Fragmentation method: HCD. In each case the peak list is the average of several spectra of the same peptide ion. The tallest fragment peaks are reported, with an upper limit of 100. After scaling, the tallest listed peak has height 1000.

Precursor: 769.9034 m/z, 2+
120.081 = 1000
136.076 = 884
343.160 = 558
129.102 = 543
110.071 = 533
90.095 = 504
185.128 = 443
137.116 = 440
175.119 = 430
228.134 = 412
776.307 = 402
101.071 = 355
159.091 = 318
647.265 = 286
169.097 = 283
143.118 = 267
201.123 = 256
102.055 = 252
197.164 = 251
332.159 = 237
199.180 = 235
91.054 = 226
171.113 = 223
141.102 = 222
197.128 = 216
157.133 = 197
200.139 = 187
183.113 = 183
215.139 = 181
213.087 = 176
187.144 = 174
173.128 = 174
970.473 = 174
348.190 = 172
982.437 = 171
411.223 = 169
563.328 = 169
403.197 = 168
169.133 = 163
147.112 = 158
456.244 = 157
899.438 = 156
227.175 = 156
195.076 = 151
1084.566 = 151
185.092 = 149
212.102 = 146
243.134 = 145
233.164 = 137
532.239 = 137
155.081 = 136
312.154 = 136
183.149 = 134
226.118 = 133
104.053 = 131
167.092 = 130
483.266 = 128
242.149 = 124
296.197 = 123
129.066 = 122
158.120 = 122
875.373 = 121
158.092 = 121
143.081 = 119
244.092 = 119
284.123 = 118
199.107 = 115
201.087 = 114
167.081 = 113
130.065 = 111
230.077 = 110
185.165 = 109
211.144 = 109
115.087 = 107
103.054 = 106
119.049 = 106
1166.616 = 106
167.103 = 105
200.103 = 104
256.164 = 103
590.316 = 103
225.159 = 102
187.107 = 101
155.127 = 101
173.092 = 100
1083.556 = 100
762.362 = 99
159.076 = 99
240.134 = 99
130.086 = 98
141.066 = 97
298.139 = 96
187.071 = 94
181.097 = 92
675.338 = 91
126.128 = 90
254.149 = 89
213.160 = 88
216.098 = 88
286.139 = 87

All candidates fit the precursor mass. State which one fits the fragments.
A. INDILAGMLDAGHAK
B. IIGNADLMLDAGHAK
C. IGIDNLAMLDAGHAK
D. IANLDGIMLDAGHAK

Which one? A, INDILAGMLDAGHAK.

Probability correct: 0.99
Matched peaks: Imm-M = 104.053, Imm-H = 110.071, y1-H2O = 129.102, y1-NH3 = 130.086, y1 = 147.112, a2 = 200.139, y2-NH3 = 201.123, b2 = 228.134, b3 = 343.160, b4 = 456.244, y5 = 483.266, y12-NH3++ = 590.316, y9 = 899.438, y10 = 970.473, y11 = 1083.556